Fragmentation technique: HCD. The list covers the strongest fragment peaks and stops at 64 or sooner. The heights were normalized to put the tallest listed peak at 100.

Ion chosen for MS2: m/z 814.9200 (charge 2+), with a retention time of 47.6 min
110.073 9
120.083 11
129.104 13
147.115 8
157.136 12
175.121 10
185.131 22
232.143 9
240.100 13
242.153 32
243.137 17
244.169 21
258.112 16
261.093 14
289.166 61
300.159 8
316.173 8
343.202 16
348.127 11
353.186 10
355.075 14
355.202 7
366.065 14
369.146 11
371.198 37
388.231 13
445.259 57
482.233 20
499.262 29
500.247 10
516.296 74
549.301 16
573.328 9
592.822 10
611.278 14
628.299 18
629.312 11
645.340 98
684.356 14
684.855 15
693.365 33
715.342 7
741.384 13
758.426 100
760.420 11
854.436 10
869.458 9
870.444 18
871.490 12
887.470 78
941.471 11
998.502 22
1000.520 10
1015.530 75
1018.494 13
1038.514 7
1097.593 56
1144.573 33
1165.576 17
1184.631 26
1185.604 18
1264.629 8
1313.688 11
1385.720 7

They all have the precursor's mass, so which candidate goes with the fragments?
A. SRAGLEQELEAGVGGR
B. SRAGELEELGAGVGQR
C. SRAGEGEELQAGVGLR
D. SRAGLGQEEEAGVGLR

The answer is A.

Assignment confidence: 99%
Annotation: 175.12 y1; 232.14 y2; 240.10 int EQ-H2O; 242.15 int AGL; 243.14 int LE; 258.11 int EQ; 289.17 y3; 300.16 int GLE; 353.19 int LEQ-H2O; 371.20 int LEQ; 388.23 y4; 445.26 y5; 516.30 y6; 645.34 y7; 684.36 y14-H2O 2+; 684.86 y14-NH3 2+; 693.37 y14 2+; 758.43 y8; 869.46 y9-H2O; 870.44 y9-NH3; 887.47 y9; 998.50 y10-NH3; 1015.53 y10; 1144.57 y11; 1385.72 y14